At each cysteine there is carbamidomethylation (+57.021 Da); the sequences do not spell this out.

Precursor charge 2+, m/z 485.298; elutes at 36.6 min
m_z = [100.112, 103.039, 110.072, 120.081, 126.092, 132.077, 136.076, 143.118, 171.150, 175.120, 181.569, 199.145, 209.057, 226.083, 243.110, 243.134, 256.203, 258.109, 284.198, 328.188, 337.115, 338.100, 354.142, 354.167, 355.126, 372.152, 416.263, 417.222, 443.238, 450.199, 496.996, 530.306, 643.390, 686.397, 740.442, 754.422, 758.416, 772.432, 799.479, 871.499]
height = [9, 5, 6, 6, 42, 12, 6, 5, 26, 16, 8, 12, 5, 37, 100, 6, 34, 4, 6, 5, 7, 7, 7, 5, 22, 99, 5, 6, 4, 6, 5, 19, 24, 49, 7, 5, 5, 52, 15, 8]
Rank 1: K[Acetyl]LGVNLQR
Confidence in the match: firm, 99%
Theoretical neutral mass: 968.5767 Da; Bond coverage: 5 of 7; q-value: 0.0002; From protein: Transcription factor MBP1 (MBP1, P39678); Organism: Saccharomyces cerevisiae; Stretches of unproven order: G3-V4, L6-Q7
Ion assignments: [(126.092, "immonium K(ac)-NH3"), (143.118, "a1"), (175.120, "y1"), (256.203, "a2"), (284.198, "b2"), (416.263, "y3"), (530.306, "y4"), (686.397, "y6"), (799.479, "y7")]

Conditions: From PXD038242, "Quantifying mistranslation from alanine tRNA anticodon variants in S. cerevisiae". Organism: Saccharomyces cerevisiae. The study measures how much alanine is wrongly incorporated into yeast proteins when cells express one of 57 alanine tRNAs with altered anticodons. Each strain carries a single-copy plasmid with one tRNA variant under doxycycline induction, and the proteome is analysed by LC-MS/MS to detect substitutions of the codon-specified amino acid by alanine. Recorded for this sample: material: cells; medium: medium lacking leucine and uracil. For digestion, trypsin was used. Fragment spectra were generated by HCD and measured on Orbitrap Eclipse.